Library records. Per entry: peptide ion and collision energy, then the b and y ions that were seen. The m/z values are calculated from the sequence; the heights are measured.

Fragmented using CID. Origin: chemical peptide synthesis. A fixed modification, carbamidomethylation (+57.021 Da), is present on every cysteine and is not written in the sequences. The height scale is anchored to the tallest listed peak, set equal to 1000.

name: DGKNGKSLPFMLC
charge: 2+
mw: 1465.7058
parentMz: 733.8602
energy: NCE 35
MZ=292.1326; i=192; ion=y2,
MZ=301.1506; i=24; ion=b3,
MZ=344.1747; i=5; ion=b7 2+,
MZ=415.1936; i=55; ion=b4,
MZ=423.1730; i=84; ion=y3,
MZ=449.2431; i=8; ion=b9 2+,
MZ=472.2150; i=32; ion=b5,
MZ=498.2563; i=10; ion=y8 2+,
MZ=522.7773; i=34; ion=b10 2+,
MZ=526.7670; i=15; ion=y9 2+,
MZ=570.2415; i=90; ion=y4,
MZ=588.2975; i=150; ion=b11 2+,
MZ=600.3100; i=170; ion=b6,
MZ=644.8395; i=364; ion=b12 2+,
MZ=647.8359; i=98; ion=y11 2+,
MZ=667.2942; i=1000; ion=y5,
MZ=676.3467; i=786; ion=y12 2+,
MZ=687.3420; i=86; ion=b7,
MZ=780.3783; i=124; ion=y6,
MZ=800.4261; i=709; ion=b8,
MZ=867.4103; i=97; ion=y7,
MZ=897.4789; i=62; ion=b9,
MZ=995.5052; i=39; ion=y8,
MZ=1044.5472; i=215; ion=b10,
MZ=1052.5267; i=138; ion=y9,
MZ=1166.5697; i=183; ion=y10,
MZ=1175.5878; i=352; ion=b11,
MZ=1288.6719; i=208; ion=b12,
MZ=1294.6647; i=5; ion=y11,
MZ=1351.6860; i=1; ion=y12

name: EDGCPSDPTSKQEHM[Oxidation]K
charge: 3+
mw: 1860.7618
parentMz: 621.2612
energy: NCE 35
MZ=216.1072; i=1; ion=y3 2+,
MZ=245.0768; i=3; ion=b2,
MZ=294.1482; i=5; ion=y2,
MZ=302.0983; i=8; ion=b3,
MZ=344.6578; i=2; ion=y5 2+,
MZ=431.2071; i=4; ion=y3,
MZ=452.2213; i=1; ion=y7 2+,
MZ=462.1289; i=23; ion=b4,
MZ=502.7451; i=1; ion=y8 2+,
MZ=551.2715; i=126; ion=y9 2+,
MZ=559.1817; i=2; ion=b5,
MZ=560.2497; i=3; ion=y4,
MZ=587.7377; i=4; ion=b11 2+,
MZ=608.7850; i=20; ion=y10 2+,
MZ=646.2137; i=1; ion=b6,
MZ=652.3010; i=27; ion=y11 2+,
MZ=688.3083; i=3; ion=y5,
MZ=700.8274; i=1000; ion=y12 2+,
MZ=716.2883; i=1; ion=b13 2+,
MZ=761.2407; i=19; ion=b7,
MZ=780.8427; i=11; ion=y13 2+,
MZ=784.8177; i=1; ion=b14 2+,
MZ=809.3534; i=61; ion=y14 2+,
MZ=816.4033; i=1; ion=y6,
MZ=858.2934; i=9; ion=b8,
MZ=858.3354; i=9; ion=b15 2+,
MZ=866.8669; i=5; ion=y15 2+,
MZ=903.4353; i=1; ion=y7,
MZ=959.3411; i=1; ion=b9,
MZ=1046.3732; i=1; ion=b10,
MZ=1101.5358; i=2; ion=y9,
MZ=1174.4681; i=1; ion=b11,
MZ=1431.5692; i=1; ion=b13

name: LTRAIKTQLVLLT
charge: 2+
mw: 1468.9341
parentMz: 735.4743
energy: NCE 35
MZ=215.1390; i=6; ion=b2,
MZ=233.1496; i=5; ion=y2,
MZ=342.2318; i=8; ion=b6 2+,
MZ=346.2336; i=5; ion=y3,
MZ=371.2401; i=41; ion=b3,
MZ=392.7556; i=9; ion=b7 2+,
MZ=442.2773; i=70; ion=b4,
MZ=445.3021; i=6; ion=y4,
MZ=456.7849; i=34; ion=b8 2+,
MZ=458.2973; i=21; ion=y8 2+,
MZ=513.3269; i=103; ion=b9 2+,
MZ=514.8394; i=19; ion=y9 2+,
MZ=550.3579; i=14; ion=y10 2+,
MZ=555.3613; i=583; ion=b5,
MZ=558.3861; i=7; ion=y5,
MZ=562.8611; i=263; ion=b10 2+,
MZ=619.4032; i=426; ion=b11 2+,
MZ=628.4084; i=13; ion=y11 2+,
MZ=675.9452; i=1000; ion=b12 2+,
MZ=678.9323; i=13; ion=y12 2+,
MZ=683.4563; i=301; ion=b6,
MZ=686.4447; i=14; ion=y6,
MZ=784.5040; i=57; ion=b7,
MZ=787.4924; i=7; ion=y7,
MZ=912.5625; i=82; ion=b8,
MZ=915.5873; i=26; ion=y8,
MZ=1025.6466; i=114; ion=b9,
MZ=1028.6714; i=5; ion=y9,
MZ=1099.7085; i=10; ion=y10,
MZ=1124.7150; i=142; ion=b10,
MZ=1237.7991; i=36; ion=b11,
MZ=1255.8097; i=2; ion=y11,
MZ=1350.8832; i=2; ion=b12,
MZ=1356.8573; i=1; ion=y12

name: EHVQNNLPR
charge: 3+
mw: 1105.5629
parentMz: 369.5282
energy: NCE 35
MZ=134.0580; i=1; ion=b2 2+,
MZ=136.5895; i=21; ion=y2 2+,
MZ=175.1190; i=26; ion=y1,
MZ=193.1315; i=30; ion=y3 2+,
MZ=247.6215; i=38; ion=b4 2+,
MZ=250.1530; i=40; ion=y4 2+,
MZ=267.1088; i=15; ion=b2,
MZ=272.1717; i=1000; ion=y2,
MZ=304.6430; i=60; ion=b5 2+,
MZ=307.1745; i=66; ion=y5 2+,
MZ=361.6645; i=524; ion=b6 2+,
MZ=371.2037; i=1; ion=y6 2+,
MZ=385.2558; i=447; ion=y3,
MZ=418.2065; i=529; ion=b7 2+,
MZ=466.7329; i=55; ion=b8 2+,
MZ=494.2358; i=50; ion=b4,
MZ=499.2987; i=69; ion=y4,
MZ=608.2787; i=32; ion=b5,
MZ=613.3416; i=28; ion=y5,
MZ=722.3217; i=78; ion=b6,
MZ=835.4057; i=4; ion=b7